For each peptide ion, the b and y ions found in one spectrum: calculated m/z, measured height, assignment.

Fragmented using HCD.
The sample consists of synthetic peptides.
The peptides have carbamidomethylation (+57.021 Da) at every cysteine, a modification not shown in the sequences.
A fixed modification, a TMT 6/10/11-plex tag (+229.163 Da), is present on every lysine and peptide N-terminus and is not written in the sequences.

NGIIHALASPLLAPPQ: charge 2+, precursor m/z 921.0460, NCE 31
(341.182, 100) (y3)
(244.129, 29) (y2)
(658.898, 17) (b11²⁺)
(1500.910, 17) (b13)
(553.830, 13) (b9²⁺)
(715.440, 9) (b12²⁺)
(1019.620, 9) (b8)
(1106.652, 9) (b9)
(1429.873, 9) (b12)
(835.499, 8) (b6)
(948.583, 8) (b7)
(510.314, 7) (b8²⁺)
(750.959, 7) (b13²⁺)
(764.462, 6) (b5)
(147.076, 5) (y1)
(412.219, 5) (y4)
(627.403, 5) (b4)
(1316.789, 4) (b11)
(514.319, 3) (b3)
(602.356, 3) (b10²⁺)
(799.485, 3) (b14²⁺)

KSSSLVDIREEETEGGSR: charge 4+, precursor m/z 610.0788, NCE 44
(588.355, 100) (b7²⁺)
(631.802, 80) (y11²⁺)
(424.766, 65) (b4²⁺)
(376.194, 56) (y4)
(175.119, 50) (y1)
(481.308, 42) (b5²⁺)
(606.284, 33) (y6)
(993.412, 33) (y9)
(735.327, 24) (y7)
(381.250, 21) (b3²⁺)
(864.369, 20) (y8)
(262.151, 16) (y2)
(530.842, 15) (b6²⁺)
(505.237, 10) (y5)
(337.734, 9) (b2²⁺)
(294.218, 6) (b1²⁺)
(319.172, 6) (y3)
(482.301, 6) (b9³⁺)
(644.897, 6) (b8²⁺)
(848.524, 6) (b4)
(1175.704, 6) (b7)
(575.260, 5) (y10²⁺)
(611.344, 3) (b12³⁺)

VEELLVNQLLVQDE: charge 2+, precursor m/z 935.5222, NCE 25
(391.146, 100) (y3)
(912.560, 63) (b6)
(490.214, 44) (y4)
(1380.830, 37) (b10)
(813.492, 34) (b5)
(1267.746, 29) (b9)
(1479.898, 27) (b11)
(1154.662, 22) (b8)
(603.298, 20) (y5)
(700.408, 15) (b4)
(1026.603, 15) (b7)
(148.060, 12) (y1)
(263.087, 7) (y2)
(716.383, 7) (y6)
(587.324, 5) (b3)
(958.484, 5) (y8)
(458.281, 2) (b2)

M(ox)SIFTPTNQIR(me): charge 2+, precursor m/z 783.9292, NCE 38
(189.135, 100) (y1)
(742.421, 62) (y6)
(990.537, 35) (y8)
(1190.653, 30) (y10)
(1103.621, 29) (y9)
(724.390, 25) (b4)
(843.468, 21) (y7)
(377.206, 20) (b1)
(825.438, 20) (b5)
(464.238, 12) (b2)
(577.322, 12) (b3)
(302.219, 8) (y2)
(544.320, 8) (y4)
(430.277, 5) (y3)
(1137.581, 3) (b8)
(645.368, 2) (y5)
(1023.538, 2) (b7)
(1265.640, 2) (b9)

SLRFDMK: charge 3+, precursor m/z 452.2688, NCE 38
(424.745, 100) (b5²⁺)
(507.316, 74) (y2)
(376.276, 62) (y1)
(430.286, 29) (b2)
(622.343, 26) (y3)
(293.697, 24) (b3²⁺)
(317.202, 20) (b1)
(367.232, 14) (b4²⁺)
(769.412, 13) (y4)
(519.802, 8) (y6²⁺)
(848.483, 4) (b5)
(490.265, 3) (b6²⁺)

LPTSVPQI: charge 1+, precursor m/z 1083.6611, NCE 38
(343.254, 100) (b1)
(628.387, 72) (b4)
(357.213, 39) (y3)
(541.355, 17) (b3)
(727.455, 15) (b5)
(440.307, 6) (b2)
(260.160, 5) (y2)
(456.282, 1) (y4)